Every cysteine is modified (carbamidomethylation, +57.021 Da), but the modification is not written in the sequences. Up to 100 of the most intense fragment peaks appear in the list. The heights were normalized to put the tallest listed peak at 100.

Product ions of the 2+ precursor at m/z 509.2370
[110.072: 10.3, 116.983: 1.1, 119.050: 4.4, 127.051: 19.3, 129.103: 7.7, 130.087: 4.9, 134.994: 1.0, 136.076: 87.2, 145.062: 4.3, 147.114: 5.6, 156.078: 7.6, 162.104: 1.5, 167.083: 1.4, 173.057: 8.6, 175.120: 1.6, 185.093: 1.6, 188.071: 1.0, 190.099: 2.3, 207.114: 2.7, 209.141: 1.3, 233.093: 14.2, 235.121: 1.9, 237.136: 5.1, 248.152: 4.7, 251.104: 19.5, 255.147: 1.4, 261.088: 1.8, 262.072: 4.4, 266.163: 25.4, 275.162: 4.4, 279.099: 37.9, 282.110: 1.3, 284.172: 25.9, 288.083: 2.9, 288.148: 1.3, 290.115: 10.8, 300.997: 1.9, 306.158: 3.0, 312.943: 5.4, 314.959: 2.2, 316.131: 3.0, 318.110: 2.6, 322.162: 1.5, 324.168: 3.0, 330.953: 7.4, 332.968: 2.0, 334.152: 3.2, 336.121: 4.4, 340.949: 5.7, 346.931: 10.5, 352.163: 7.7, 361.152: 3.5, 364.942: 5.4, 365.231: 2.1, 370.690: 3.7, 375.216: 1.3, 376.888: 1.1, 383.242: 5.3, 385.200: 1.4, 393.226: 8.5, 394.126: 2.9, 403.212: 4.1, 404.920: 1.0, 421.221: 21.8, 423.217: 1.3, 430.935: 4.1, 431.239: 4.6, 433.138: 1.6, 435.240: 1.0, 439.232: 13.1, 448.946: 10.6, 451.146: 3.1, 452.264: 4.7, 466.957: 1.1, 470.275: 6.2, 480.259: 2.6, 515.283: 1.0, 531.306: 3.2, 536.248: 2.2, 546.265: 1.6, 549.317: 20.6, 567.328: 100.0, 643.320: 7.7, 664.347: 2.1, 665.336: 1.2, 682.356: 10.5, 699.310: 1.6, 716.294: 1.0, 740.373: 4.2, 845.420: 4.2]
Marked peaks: [(110.072, "imm. H"), (129.103, "y1-H2O"), (130.087, "y1-NH3"), (136.076, "imm. Y"), (145.062, "a2"), (147.114, "y1"), (167.083, "internal PS-H2O"), (173.057, "b2"), (185.093, "internal PS"), (209.141, "internal VH-CO"), (237.136, "internal VH"), (251.104, "internal DY-CO"), (266.163, "y2-H2O"), (275.162, "y5-H2O^2+"), (279.099, "internal DY"), (284.172, "y2"), (306.158, "internal SVH-H2O"), (318.110, "b3-H2O"), (324.168, "internal SVH"), (336.121, "b3"), (365.231, "y3-H2O"), (383.242, "y3"), (394.126, "internal DYD"), (421.221, "internal PSVH"), (423.217, "y7^2+"), (433.138, "b4-H2O"), (451.146, "b4"), (452.264, "y4-H2O"), (470.275, "y4"), (549.317, "y5-H2O"), (567.328, "y5"), (664.347, "y6-H2O"), (665.336, "y6-NH3"), (682.356, "y6"), (716.294, "b7-H2O"), (845.420, "y7")]
Match: GDYDPSVHK
Match confidence: 0.99
Not ruled out: n/a
Formula: C44H64N12O16 | Calculated mass: 1016.4563 Da | Mass error: +3.1 ppm | Intensity explained: 67% | Protein: Merlin (NF2, P35240) | Position in protein: 151-159 | Protein's organism: Homo sapiens | Residues whose order the peaks leave open: G1-D2

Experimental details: Species: Homo sapiens. MS2 fragmentation method: HCD.